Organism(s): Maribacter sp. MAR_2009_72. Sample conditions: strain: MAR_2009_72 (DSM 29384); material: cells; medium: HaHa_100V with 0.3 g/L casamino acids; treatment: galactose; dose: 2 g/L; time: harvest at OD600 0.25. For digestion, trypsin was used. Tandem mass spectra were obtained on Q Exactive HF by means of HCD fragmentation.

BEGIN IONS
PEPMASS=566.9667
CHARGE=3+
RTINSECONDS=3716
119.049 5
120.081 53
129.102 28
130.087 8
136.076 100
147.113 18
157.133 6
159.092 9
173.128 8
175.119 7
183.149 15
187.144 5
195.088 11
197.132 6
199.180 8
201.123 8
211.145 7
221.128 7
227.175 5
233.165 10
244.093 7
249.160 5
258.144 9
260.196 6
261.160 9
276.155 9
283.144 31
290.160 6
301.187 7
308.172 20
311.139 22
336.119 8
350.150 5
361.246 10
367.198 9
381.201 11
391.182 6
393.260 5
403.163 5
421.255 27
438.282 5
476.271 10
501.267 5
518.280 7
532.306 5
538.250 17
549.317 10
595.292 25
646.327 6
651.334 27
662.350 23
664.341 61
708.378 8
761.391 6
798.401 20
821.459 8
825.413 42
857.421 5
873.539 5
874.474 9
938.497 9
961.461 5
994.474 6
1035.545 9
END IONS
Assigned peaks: y1+ +K (147.113) | y2+ +L (260.196) | y3+ +T (361.246) | y4+ +D (476.271) | y5+ +W (662.350) | y6+ +Y (825.413) | y7+ +L (938.497) | y8+ +P (1035.545) | y8++ (518.280) | b2+ +HG (195.088) | b3+ +L (308.172) | b4+ +I (421.255) | b5+ +Q (549.317) | b6+ +D (664.341) | b7+ +P (761.391) | b7++ (381.201) | b8+ +L (874.474) | y1-H2O+ (129.102) | y1-NH3+ (130.087) | b3-H2O+ (290.160) | b6-H2O+ (646.327) | a4+ (393.260) | internal PL-CO (183.149) | internal LI-CO (199.180) | internal PL (211.145) | internal LI (227.175) | internal QD (244.093) | internal YW (350.150) | internal WDT (403.163) | immonium Y (136.076) | immonium W (159.092)
Sequence: HGLIQDPLYWDTLK
Conf.: near certain, 99%
Theoretical neutral mass: 1697.8777 Da
Mass error: +0.3 ppm
Bond coverage: 12 of 13
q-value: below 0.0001
Neutral mass: 1697.878 Da
Order not fixed by the main ion series: H1-G2
Another precursor seems to contribute: FYIIPMYGK (2+), giving b2+ (311.139) | y3+ (367.198) | y5+ (595.292) | y6+ (708.378) | y7+ (821.459)